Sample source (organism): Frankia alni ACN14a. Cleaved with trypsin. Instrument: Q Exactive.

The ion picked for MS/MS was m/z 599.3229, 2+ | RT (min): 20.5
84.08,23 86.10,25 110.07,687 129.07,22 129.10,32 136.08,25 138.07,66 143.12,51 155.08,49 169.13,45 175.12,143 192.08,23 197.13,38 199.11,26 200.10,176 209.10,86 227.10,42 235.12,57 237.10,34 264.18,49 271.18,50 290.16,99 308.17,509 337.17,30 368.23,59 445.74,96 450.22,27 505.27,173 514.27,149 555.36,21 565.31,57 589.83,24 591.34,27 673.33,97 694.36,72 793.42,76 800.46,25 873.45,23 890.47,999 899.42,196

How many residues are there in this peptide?
Peptide length = 11 residues.

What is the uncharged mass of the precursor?
The m/z less the proton mass (1.00728), all multiplied by 2, is 1196.631 Da.

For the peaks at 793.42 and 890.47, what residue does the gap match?
Here the gap is 97.05, a match for proline (P) with its residue mass of 97.05.

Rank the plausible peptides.
VAHPVEAYGVR (99%)

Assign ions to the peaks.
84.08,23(n/a) 86.10,25(n/a) 110.07,687(H immonium) 129.07,22(n/a) 129.10,32(n/a) 136.08,25(Y immonium) 138.07,66(n/a) 143.12,51(a2) 155.08,49(n/a) 169.13,45(int. PV-CO) 175.12,143(y1) 192.08,23(n/a) 197.13,38(int. PV) 199.11,26(n/a) 200.10,176(n/a) 209.10,86(int. AH) 227.10,42(n/a) 235.12,57(int. HP) 237.10,34(n/a) 264.18,49(n/a) 271.18,50(n/a) 290.16,99(b3-H2O) 308.17,509(b3) 337.17,30(n/a) 368.23,59(n/a) 445.74,96(y8^2) 450.22,27(n/a) 505.27,173(y9-H2O^2) 514.27,149(y9^2) 555.36,21(n/a) 565.31,57(y5) 589.83,24(n/a) 591.34,27(n/a) 673.33,97(n/a) 694.36,72(y6) 793.42,76(y7) 800.46,25(n/a) 873.45,23(y8-NH3) 890.47,999(y8) 899.42,196(n/a)